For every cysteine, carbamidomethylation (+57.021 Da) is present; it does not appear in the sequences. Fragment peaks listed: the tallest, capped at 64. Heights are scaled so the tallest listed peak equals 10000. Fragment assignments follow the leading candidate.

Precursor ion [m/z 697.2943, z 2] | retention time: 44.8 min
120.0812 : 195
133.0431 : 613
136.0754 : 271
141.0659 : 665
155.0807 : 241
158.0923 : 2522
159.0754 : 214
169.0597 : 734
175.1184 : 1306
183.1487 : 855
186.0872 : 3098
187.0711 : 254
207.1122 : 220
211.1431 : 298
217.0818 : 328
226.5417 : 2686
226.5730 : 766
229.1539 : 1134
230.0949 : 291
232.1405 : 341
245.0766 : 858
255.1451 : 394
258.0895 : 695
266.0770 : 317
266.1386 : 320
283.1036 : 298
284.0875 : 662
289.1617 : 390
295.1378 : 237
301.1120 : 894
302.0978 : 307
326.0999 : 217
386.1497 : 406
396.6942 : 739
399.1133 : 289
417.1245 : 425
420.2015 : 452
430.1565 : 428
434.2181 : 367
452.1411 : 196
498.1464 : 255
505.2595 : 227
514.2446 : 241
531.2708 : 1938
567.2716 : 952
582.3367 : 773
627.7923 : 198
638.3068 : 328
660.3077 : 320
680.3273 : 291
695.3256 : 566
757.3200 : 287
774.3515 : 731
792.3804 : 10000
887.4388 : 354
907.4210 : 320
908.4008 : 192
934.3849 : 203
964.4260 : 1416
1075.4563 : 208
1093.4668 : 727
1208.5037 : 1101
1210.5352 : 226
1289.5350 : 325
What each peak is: Imm-F = 120.08, internal PG = 155.08, a(2) = 158.09, internal AD-CO = 159.08, b(2)-NH3 = 169.06, y(1) = 175.12, b(2) = 186.09, internal AD = 187.07, internal DE-CO = 217.08, internal DE = 245.08, b(3)-H2O = 283.10, b(3)-NH3 = 284.09, y(2) = 289.16, b(3) = 301.11, internal DEG = 302.10, y(7)++ = 396.69, internal DEGD = 417.12, y(3) = 420.20, b(4) = 430.16, y(4) = 567.27, y(5) = 638.31, y(6) = 695.33, y(7) = 792.38, y(9) = 964.43, y(10)-H2O = 1075.46, y(10) = 1093.47, y(11) = 1208.50
Likeliest peptide: NADEGDPGAFMNR
Reliability: 0.99
Competing matches: n/a
Precursor error: +0.9 ppm | Cleavages seen: 10 of 12 | Protein match: 4Fe-4S dicluster domain-containing protein (CBS1_01715, A0ABX5QUE9) | Protein positions: 221-233 | Species: Fervidobacterium changbaicum | Order not fixed by the main ion series: N1-A2, G5-D6

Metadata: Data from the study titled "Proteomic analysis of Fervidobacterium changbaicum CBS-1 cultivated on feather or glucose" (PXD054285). Sample source (organism): Fervidobacterium changbaicum. Sample conditions: strain: CBS-1; genome: CP026721. The digest was prepared with trypsin. MS/MS acquired on Orbitrap Exploris 480.